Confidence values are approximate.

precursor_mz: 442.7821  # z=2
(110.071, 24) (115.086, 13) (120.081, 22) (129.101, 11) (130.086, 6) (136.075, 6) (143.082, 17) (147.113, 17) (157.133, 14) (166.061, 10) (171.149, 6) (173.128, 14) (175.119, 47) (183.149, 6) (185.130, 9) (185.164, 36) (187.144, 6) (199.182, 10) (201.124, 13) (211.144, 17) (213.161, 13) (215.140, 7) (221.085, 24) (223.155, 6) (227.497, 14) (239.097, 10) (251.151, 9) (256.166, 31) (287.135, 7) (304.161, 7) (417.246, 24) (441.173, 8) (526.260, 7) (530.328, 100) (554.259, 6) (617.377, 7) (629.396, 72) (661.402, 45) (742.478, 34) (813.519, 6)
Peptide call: AALVLLER
Match confidence: very high, 99%
Chemical formula: C40H73N11O11
Calculated monoisotopic mass: 883.5491 Da
Mass error: +0.6 ppm
Matched intensity: 58%
Observed mass: 883.550 Da
Order taken from the database: none
Peak assignments: y(4) 530.328, y(5) 629.396, y(1) 175.119, internal-LV-CO 185.164, y(6) 742.478, b(3) 256.166, y(3) 417.246, b(2) 143.082, internal-AL-CO 157.133, a(2) 115.086, internal-LV 213.161, internal-AL 185.130, y(2) 304.161, y(2)-NH3 287.135, y(7) 813.519

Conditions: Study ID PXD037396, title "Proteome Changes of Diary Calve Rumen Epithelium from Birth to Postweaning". Sample species: Bos taurus. Conditions of this sample: strain: Holstein; material: rumen epithelium. The proteins had been digested by trypsin. Setup: Q Exactive HF, HCD.